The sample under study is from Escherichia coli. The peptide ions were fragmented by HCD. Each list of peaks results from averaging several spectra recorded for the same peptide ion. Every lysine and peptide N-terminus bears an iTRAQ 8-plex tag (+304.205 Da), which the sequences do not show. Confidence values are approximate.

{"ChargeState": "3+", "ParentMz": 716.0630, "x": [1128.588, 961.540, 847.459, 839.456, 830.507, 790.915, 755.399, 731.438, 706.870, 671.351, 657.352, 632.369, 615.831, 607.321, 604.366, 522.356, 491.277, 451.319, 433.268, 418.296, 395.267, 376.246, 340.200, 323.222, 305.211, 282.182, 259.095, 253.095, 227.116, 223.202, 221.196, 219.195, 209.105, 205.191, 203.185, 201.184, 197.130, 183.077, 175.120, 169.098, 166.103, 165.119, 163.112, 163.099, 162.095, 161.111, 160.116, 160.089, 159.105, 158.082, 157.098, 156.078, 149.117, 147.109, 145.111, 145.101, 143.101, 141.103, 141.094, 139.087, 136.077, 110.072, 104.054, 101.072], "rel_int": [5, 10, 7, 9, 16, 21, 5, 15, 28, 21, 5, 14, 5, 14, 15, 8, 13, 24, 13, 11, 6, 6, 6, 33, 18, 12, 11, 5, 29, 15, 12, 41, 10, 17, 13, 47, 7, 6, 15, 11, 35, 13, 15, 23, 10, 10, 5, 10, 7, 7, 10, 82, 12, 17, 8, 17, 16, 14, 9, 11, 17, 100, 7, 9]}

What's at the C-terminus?
H = histidine.

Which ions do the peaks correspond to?
y_1+ 156.08, y_2+ 227.12, y_3+ 340.20, b_1+ 433.27, b_3+ 632.37, b_4+ 731.44, b_5+ 830.51, b_6+ 961.54, b_8++ 607.32, b_9++ 671.35, b_10++ 706.87, b_11++ 755.40, b_12++ 790.92, b_13++ 847.46, y_2-H2O+ 209.11, PAL internal 282.18, PALI internal 395.27, Q immonium 101.07, M immonium 104.05, H immonium 110.07, whole tag 305.21

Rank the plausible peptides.
QAQVVMHDQAPALIIAH, probability 99%

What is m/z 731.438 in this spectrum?
It is b_4+ at m/z 731.438: the first 4 residues (QAQV), charge 1+.